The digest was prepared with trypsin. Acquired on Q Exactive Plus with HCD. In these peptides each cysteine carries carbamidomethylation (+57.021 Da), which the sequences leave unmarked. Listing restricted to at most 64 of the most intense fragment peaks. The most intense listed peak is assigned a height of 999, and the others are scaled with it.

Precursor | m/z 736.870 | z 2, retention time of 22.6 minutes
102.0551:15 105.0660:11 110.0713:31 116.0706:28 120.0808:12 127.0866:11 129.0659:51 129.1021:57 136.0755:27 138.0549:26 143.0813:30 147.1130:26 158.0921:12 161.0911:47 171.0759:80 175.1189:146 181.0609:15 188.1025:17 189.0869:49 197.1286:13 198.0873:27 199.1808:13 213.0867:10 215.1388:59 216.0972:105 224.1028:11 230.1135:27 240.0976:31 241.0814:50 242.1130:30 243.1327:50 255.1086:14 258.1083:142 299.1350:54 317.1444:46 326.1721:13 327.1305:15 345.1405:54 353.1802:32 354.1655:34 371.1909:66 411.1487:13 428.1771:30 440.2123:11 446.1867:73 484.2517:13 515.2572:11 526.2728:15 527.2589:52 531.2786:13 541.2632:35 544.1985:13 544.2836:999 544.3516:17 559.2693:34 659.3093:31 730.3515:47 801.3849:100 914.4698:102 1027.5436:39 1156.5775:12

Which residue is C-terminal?
R, arginine.

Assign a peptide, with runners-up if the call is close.
#1 TSQELLAADPGSQR: confident, 99%

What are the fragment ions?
{"102.0551": "imm(E)", "143.0813": "AA internal", "158.0921": "y1-NH3", "161.0911": "a2", "171.0759": "b2-H2O", "175.1189": "y1", "188.1025": "SQ-CO internal", "189.0869": "b2", "198.0873": "SQ-H2O internal", "213.0867": "DP internal", "215.1388": "EL-CO internal", "216.0972": "SQ internal", "224.1028": "PGS-H2O internal", "230.1135": "QE-CO internal", "240.0976": "QE-H2O internal", "242.1130": "PGS internal", "243.1327": "EL internal", "258.1083": "QE internal", "299.1350": "b3-H2O", "317.1444": "b3", "327.1305": "SQE-H2O internal", "345.1405": "SQE internal", "353.1802": "QEL-H2O internal", "371.1909": "QEL internal", "428.1771": "b4-H2O", "446.1867": "b4", "526.2728": "y5-H2O", "527.2589": "y5-NH3", "531.2786": "a5", "541.2632": "b5-H2O", "544.2836": "y5", "559.2693": "b5", "659.3093": "y6", "730.3515": "y7", "801.3849": "y8", "914.4698": "y9", "1027.5436": "y10"}